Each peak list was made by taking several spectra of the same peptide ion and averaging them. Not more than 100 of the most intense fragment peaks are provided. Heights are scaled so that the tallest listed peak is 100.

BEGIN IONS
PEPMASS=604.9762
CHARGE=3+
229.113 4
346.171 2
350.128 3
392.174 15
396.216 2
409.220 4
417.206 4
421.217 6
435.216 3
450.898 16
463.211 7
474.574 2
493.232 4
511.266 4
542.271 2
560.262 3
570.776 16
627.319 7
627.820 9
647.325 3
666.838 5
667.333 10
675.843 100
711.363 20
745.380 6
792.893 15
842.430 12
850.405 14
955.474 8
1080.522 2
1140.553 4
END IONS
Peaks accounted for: y3+ +HPR (409.22), y5+ +HT (647.33), y7++ +PP (421.22), y8+ +N (955.47), y9++ +Q (542.27), y10+ +G (1140.55), y10++ (570.78), y11++ +L (627.32), y12++ +P (675.84), y13++ +A (711.36), y13+++ (474.57), y14++ +Y (792.89), y15++ +D (850.41), b2+ +ID (229.11), b3+ +Y (392.17), b4+ +A (463.21), b5+ +P (560.26), y12-H2O++ (666.84), y12-NH3++ (667.33), a4+ (435.22), internal-DYA (350.13), internal-PLGQ (396.22), y11++ isotope (627.82)
What it could be:
* IDYAPLGQNPPHTHPR, 99%
Modified residues: none | Calculated monoisotopic mass: 1811.9067 Da | Explained intensity: 84%

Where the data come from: Material from Zea mays was analysed. The technique used to fragment the peptides was CID.